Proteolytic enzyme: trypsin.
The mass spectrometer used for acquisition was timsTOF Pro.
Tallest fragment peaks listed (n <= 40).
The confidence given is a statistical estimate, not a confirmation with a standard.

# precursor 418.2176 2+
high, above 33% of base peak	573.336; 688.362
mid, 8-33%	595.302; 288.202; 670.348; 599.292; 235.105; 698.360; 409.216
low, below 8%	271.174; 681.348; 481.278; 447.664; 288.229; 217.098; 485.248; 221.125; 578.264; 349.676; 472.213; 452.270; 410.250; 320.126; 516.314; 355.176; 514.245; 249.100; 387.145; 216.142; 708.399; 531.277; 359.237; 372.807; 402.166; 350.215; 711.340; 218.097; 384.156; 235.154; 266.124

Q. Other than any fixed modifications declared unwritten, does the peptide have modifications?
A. None to report.

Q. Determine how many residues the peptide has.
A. 7 amino acid residues.

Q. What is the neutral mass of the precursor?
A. The expression (m/z − 1.00728) × 2 evaluates to 834.421 Da.

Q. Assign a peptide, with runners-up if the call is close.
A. FDGVEIR (0.95)

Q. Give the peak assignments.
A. 288.202 y2; 516.314 y4; 573.336 y5; 688.362 y6; 320.126 b3; 271.174 y2-NH3; 670.348 y6-H2O; 235.105 a2; 409.216 p-H2O^2

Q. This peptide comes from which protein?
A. ABC transporter, ATP-binding protein cydD (cydD, A0A0H3C5L2), residues 345 to 351.